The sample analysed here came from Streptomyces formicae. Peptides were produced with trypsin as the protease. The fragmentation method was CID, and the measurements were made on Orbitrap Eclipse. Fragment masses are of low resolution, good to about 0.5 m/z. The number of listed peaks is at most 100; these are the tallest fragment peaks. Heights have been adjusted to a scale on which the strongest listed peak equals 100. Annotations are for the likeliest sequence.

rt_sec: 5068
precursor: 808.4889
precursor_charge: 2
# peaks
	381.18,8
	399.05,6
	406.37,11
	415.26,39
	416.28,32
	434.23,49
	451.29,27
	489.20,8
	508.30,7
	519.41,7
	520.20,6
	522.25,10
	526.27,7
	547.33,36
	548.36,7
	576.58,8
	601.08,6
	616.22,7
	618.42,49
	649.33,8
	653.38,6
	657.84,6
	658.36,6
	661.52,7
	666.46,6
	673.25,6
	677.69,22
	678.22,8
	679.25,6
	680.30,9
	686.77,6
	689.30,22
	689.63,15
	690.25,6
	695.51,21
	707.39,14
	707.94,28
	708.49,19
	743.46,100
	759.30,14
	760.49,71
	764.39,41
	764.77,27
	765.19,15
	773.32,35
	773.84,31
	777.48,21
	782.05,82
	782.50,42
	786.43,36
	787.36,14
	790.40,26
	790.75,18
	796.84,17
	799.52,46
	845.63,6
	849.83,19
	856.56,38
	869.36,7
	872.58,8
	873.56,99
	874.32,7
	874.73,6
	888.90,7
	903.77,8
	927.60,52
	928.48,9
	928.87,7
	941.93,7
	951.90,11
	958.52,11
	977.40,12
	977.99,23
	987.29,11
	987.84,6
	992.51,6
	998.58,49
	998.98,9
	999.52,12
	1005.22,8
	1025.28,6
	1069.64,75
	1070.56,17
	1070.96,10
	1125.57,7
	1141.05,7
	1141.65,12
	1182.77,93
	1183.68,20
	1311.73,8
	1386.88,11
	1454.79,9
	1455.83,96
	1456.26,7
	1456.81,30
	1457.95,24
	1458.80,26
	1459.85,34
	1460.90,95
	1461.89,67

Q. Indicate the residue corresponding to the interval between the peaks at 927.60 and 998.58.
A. The gap amounts to 70.98; the matching residue is alanine (A) at residue mass 71.04.

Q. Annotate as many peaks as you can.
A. y7 743.46, y8 +L 856.56, y9 +A 927.60, y10 +A 998.58, y11 +A 1069.64, y12 +L 1182.77, b1 +[+304.2071]-E 434.23, b2 +L 547.33, b3 +A 618.42, b4 +A 689.30, b5 +A 760.49, b6 +L 873.56, a1 406.37, a2 519.41, a4 661.52, a6 845.63, precursor-H2O++ 799.52, b2 M+1 548.36, y9 M+1 928.48, y11 M+1 1070.56, y12 M+1 1183.68

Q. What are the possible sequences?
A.
- [+304.2071]-ELAAALPTVTLGR: 99%

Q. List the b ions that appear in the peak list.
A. b1, b2, b3, b4, b5 and b6.

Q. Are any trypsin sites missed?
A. No site was missed.